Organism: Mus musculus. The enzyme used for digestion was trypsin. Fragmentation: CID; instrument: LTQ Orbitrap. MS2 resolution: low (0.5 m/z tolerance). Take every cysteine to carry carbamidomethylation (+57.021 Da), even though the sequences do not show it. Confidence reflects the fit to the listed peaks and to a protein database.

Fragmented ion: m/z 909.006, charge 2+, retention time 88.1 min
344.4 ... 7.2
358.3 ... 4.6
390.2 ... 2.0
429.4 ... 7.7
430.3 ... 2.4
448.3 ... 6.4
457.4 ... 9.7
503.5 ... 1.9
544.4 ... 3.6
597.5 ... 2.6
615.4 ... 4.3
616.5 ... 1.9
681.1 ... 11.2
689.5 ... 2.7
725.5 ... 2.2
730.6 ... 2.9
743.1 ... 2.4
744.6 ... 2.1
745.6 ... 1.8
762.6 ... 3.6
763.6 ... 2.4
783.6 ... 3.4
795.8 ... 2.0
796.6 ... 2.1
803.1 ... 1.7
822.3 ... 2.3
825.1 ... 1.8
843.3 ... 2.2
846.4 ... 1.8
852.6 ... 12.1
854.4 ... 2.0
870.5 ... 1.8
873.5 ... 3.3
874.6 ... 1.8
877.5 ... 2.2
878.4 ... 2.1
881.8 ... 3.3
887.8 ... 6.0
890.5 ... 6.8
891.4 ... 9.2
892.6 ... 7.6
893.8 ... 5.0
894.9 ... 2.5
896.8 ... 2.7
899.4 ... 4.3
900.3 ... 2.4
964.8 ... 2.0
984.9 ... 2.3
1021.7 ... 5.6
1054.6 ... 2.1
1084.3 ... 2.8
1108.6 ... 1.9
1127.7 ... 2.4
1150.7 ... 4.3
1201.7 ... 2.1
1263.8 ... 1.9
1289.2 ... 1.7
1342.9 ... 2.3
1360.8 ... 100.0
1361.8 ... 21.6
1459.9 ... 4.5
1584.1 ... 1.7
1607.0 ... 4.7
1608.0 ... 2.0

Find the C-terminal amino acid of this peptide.
Lysine (K).

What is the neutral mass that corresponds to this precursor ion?
1815.997 Da, obtained as 2 × (m/z − 1.00728).

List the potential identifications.
LPFVPLEEEFILGVSK (confidence 0.99)

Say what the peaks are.
358.3: b3+; 390.2: y4+; 429.4: a4+; 457.4: b4+; 503.5: y5+; 616.5: y6+; 681.1: y12++; 730.6: y13++; 763.6: y7+; 796.6: b7+; 852.6: y15++; 1021.7: y9+; 1054.6: b9+; 1150.7: y10+; 1201.7: b10+; 1342.9: y12-H2O+; 1360.8: y12+; 1361.8: y12+ M+1; 1459.9: y13+; 1607.0: y14+; 1608.0: y14+ M+1

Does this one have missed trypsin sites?
Missed sites: 0.

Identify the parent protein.
Integrin beta-1-binding protein 1 (Itgb1bp1, O35671), residues 101 to 116.

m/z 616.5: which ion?
That peak, m/z 616.5, is y6+: the last 6 residues (ILGVSK), charge 1+.